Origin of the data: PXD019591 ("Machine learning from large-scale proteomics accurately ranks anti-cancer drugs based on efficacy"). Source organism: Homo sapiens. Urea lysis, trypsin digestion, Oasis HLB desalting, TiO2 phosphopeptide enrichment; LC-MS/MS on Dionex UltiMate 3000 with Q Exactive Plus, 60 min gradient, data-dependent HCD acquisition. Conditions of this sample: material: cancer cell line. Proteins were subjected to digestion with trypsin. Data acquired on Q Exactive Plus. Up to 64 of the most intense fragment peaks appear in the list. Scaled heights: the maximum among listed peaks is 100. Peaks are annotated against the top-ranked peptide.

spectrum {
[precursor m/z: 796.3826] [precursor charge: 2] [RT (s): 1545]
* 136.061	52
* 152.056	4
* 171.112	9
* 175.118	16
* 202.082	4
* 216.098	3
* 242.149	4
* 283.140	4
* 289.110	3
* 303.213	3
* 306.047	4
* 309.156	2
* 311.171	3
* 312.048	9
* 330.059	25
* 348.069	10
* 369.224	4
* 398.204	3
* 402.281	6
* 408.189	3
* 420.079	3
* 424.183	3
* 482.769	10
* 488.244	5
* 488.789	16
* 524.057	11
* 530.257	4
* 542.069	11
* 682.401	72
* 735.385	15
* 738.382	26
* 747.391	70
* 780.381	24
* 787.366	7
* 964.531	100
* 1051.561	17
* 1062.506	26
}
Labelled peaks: 171.112: b_2, 175.118: y_1, 202.082: internal SN, 216.098: internal GAS, 242.149: b_3, 283.140: internal PGQ, 303.213: y_2, 311.171: b_4-H2O, 402.281: y_3, 482.769: y_9-H3PO4^2, 530.257: b_6, 682.401: y_6-H3PO4, 747.391: prec-H3PO4^2, 780.381: y_6, 964.531: y_9-H3PO4, 1051.561: y_10-H3PO4, 1062.506: y_9
Suggested sequence: LGASNSPGQPNS(ph)VKR
P(correct): 0.99
Mods: phosphorylation on S12
Molecular formula: C62H107N22O25P
Theoretical neutral mass: 1590.7515 Da
Error: -0.6 ppm
Explained intensity: 63%
Protein match: RNA-binding protein 25 (RBM25, P49756)
Measured neutral mass: 1590.751 Da